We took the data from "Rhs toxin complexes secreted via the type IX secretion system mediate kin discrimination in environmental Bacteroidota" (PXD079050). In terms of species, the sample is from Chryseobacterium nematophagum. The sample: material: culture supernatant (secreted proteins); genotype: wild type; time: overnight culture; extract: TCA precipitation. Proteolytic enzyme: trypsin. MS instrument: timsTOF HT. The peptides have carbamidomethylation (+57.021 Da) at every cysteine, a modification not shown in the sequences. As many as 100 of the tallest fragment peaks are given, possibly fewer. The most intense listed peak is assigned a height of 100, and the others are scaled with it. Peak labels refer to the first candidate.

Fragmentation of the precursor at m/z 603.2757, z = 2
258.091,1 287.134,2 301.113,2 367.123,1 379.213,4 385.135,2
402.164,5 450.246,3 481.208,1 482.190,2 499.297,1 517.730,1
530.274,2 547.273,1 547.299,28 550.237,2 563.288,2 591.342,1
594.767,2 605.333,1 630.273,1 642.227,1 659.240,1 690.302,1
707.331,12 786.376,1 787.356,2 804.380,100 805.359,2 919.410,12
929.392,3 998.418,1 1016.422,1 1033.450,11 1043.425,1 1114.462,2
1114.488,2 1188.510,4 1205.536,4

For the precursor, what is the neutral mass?
Neutral mass = 2 × (m/z − 1.00728) = 1204.537 Da.

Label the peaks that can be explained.
y3 +GFR	379.213
y4 +A	450.246
y5 +P	547.299
y6 +C	707.331
y7 +P	804.380
y8 +D	919.410
y9 +N	1033.450
b3 +TAN	287.134
b4 +D	402.164
b6 +PC	659.240
y5-NH3	530.274
y6-NH3	690.302
y7-NH3	787.356
y9-NH3	1016.422
b4-NH3	385.135
b5-H2O	481.208
b5-NH3	482.190
b6-NH3	642.227
prec-NH3²⁺	594.767
prec	1205.536
int PC	258.091
int AND	301.113
int PCPAGF	630.273

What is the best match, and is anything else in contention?
TANDPCPAGFR (confidence 99%)